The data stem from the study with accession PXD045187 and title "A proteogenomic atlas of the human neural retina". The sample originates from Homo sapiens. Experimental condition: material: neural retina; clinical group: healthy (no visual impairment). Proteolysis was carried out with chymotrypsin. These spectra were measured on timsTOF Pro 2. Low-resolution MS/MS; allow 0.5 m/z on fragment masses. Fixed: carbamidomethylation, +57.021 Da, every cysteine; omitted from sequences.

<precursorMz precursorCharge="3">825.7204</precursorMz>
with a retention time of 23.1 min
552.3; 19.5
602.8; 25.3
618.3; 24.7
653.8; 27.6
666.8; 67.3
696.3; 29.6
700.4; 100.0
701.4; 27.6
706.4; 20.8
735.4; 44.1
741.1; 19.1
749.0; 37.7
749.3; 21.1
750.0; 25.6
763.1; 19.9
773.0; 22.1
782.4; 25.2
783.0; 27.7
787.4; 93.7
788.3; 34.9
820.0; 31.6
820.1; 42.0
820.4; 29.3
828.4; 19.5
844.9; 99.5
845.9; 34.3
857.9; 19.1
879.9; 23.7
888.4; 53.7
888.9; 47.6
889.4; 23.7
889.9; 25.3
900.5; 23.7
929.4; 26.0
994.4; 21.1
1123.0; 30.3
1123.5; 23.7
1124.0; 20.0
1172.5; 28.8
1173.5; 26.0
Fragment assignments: y6 700.4, y7 787.4, y8 900.5, y14(2+) 735.4, y18(2+) 929.4, b5 618.3, b10(2+) 552.3, b11(2+) 602.8, b12(2+) 666.8, b16(2+) 844.9, b17(2+) 888.4, b19(2+) 994.4, b21(2+) 1123.0, b21(3+) 749.0, b22(2+) 1172.5, b22(3+) 782.4, prec-18(3+) 820.1, y6 iso1 701.4
Proposed sequence: KETCVSGEDPTQGADLSPDEKVL (firm)
Modified residues: only the fixed ones
Elemental formula: C102H167N27O42S
Monoisotopic mass: 2474.1483 Da
Share of listed intensity explained: 58%
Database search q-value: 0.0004
Protein match: A-kinase anchor protein 12 (AKAP12, Q02952)
Location: 467-489
Stretches of unproven order: K1-V5, S6-D9, G13-D15, P18-D19, E20-K21